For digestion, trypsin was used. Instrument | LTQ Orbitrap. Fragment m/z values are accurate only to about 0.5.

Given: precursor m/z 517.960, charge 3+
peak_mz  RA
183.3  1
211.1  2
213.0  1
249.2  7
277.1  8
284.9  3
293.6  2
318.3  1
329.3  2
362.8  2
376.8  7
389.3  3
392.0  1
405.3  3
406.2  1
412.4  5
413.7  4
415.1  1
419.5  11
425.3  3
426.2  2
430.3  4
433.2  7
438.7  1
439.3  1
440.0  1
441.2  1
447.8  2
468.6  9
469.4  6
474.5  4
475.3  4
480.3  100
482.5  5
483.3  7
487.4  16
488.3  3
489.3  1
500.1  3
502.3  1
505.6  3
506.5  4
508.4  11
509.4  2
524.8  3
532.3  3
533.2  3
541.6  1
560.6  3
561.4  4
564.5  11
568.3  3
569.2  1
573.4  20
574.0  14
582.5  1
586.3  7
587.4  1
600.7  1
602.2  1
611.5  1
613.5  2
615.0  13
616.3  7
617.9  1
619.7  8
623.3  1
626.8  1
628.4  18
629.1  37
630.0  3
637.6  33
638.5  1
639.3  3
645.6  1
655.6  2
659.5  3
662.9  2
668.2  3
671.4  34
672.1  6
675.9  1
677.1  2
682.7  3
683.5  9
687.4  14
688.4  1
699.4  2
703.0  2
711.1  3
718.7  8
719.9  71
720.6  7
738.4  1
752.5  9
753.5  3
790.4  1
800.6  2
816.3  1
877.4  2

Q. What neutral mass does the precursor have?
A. It comes to 1550.858 Da, via (m/z − 1.00728) × 3.

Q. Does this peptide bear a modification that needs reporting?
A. Modifications to report: none.

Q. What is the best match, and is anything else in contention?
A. IPLYQHIANLAGNK - confident, 99%

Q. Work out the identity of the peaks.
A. 389.3 (y4) | 687.4 (y7 +ANL) | 615.0 (y11^2) | 671.4 (y12^2 +L) | 719.9 (y13^2 +P) | 480.3 (y13^3) | 487.4 (b4) | 752.5 (b6 +QH) | 573.4 (b10-H2O^2) | 637.6 (b12-H2O^2) | 488.3 (b4 M+1) | 688.4 (y7 M+1) | 753.5 (b6 M+1)

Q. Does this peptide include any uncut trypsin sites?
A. No site was missed.

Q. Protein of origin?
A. Enolase (ENO1, Q42971), residues 134 to 147; number of other genes with the same peptide: 5.